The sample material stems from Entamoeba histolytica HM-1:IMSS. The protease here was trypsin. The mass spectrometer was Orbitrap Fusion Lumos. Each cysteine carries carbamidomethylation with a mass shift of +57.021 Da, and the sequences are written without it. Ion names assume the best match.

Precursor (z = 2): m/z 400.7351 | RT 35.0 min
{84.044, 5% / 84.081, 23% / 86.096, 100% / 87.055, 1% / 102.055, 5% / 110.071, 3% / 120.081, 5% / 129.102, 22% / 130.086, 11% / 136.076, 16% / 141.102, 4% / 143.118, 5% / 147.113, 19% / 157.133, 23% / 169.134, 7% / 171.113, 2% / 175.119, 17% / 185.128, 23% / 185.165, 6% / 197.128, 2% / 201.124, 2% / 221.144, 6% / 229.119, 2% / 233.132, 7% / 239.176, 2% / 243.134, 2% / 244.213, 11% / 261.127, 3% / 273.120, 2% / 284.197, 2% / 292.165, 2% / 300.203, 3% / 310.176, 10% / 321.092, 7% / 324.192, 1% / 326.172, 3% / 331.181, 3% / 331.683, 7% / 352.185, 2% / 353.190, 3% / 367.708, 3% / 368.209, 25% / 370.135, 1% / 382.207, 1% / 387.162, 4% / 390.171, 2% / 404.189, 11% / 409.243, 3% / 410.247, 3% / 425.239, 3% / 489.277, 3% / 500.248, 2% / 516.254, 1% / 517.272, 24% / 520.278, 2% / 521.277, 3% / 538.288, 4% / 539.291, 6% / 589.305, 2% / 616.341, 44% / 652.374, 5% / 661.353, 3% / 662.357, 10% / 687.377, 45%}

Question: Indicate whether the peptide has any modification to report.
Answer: None to report.

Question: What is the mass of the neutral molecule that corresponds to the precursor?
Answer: 799.456 Da [(m/z − 1.00728) × 2].

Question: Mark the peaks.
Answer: y1+ 175.119, y3+ 404.189, y4+ 517.272, y5+ 616.341, y6+ 687.377, b2+ 185.128, b3+ 284.197, y2-NH3+ 273.120, y3-NH3+ 387.162, y4-NH3+ 500.248, a2+ 157.133, int AV-CO 143.118, int AV 171.113, imm(L/I) 86.096, imm(N) 87.055

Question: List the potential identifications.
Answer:
- IAVINDR [99%]

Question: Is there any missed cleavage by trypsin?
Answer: None were missed.

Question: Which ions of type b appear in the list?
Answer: b2 and b3.

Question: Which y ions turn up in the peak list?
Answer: y1, y3, y4, y5 and y6.

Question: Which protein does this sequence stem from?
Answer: RNAseL inhibitor-like protein, putative (EHI_156200, B1N3P0), residues 14 to 20; the same sequence is also encoded elsewhere (other genes: 1).